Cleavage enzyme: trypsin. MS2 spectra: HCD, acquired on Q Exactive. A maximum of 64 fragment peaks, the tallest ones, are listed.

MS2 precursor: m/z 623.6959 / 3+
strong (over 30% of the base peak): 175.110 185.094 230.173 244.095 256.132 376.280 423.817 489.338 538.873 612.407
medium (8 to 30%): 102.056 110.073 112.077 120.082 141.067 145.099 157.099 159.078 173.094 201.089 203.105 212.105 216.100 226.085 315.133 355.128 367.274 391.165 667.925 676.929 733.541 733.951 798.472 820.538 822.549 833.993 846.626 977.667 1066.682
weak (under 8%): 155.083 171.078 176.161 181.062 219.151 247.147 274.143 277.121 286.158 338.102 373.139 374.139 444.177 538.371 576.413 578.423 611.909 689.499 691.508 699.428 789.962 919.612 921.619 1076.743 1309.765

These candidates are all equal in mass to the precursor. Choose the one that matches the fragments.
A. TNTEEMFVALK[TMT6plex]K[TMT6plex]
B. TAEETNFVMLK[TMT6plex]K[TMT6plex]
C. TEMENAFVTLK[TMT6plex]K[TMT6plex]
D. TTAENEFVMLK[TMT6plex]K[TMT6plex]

The answer is D. Ion types: b and y; matched: 6 for A, 11 for B, 5 for C and 16 for D.

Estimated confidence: 99%
Ion assignments: [(102.056, "imm E"), (120.082, "imm F"), (145.099, "TA-CO internal"), (155.083, "TA-H2O internal"), (173.094, "TA internal"), (175.110, "a2"), (185.094, "b2-H2O"), (201.089, "AE internal"), (203.105, "b2"), (216.100, "EN-CO internal"), (219.151, "FV-CO internal"), (226.085, "EN-H2O internal"), (230.173, "whole tag"), (244.095, "EN internal"), (247.147, "FV internal"), (256.132, "b3-H2O"), (274.143, "b3"), (277.121, "EF internal"), (315.133, "AEN internal"), (355.128, "ENE-H2O internal"), (367.274, "y2 2+"), (373.139, "ENE internal"), (376.280, "y1"), (391.165, "NEF internal"), (423.817, "y3 2+"), (444.177, "AENE internal"), (489.338, "y4 2+"), (538.873, "y5 2+"), (612.407, "y6 2+"), (667.925, "y7-H2O 2+"), (676.929, "y7 2+"), (733.541, "y2"), (733.951, "y8 2+"), (789.962, "y9-NH3 2+"), (798.472, "y9 2+"), (833.993, "y10 2+"), (846.626, "y3"), (977.667, "y4"), (1076.743, "y5")]